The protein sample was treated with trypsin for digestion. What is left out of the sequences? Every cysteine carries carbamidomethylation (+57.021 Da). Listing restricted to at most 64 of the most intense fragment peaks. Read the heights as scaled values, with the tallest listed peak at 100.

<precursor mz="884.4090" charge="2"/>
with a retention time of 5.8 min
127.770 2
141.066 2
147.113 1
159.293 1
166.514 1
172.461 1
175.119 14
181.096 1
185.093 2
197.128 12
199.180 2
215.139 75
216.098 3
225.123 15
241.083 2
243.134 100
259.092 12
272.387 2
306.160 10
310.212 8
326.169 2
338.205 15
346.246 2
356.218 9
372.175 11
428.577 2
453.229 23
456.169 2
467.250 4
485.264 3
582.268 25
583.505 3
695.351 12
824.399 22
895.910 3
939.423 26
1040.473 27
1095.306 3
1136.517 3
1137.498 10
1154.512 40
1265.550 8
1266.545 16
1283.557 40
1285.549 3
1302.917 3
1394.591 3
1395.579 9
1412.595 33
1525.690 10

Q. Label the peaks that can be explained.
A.
y1 175.119
y2 306.160
y3 453.229
y4 582.268
y5 695.351
y6 824.399
y7 939.423
y8 1040.473
y9 1154.512
y10 1283.557
y11 1412.595
y12 1525.690
b2 243.134
b3 356.218
b4 485.264
y9-H2O 1136.517
y9-NH3 1137.498
y10-H2O 1265.550
y10-NH3 1266.545
y11-H2O 1394.591
y11-NH3 1395.579
b2-H2O 225.123
b3-H2O 338.205
b4-H2O 467.250
a2 215.139
internal-NT 216.098
internal-EE-H2O 241.083
internal-EE 259.092
internal-LEE 372.175

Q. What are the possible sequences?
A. ELLEENTDEIEFMR
Probability: 99%

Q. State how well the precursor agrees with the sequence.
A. Theoretical m/z 884.4089; mass error +0.1 ppm.

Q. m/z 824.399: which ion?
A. Ion: y6. m/z: 824.399. Corresponds to the last 6 residues (EIEFMR), charge 1+.

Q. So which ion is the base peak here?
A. The signal at m/z 243.134 is annotated b2: the first 2 residues (EL), charge 1+.

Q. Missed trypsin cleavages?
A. The peptide contains none.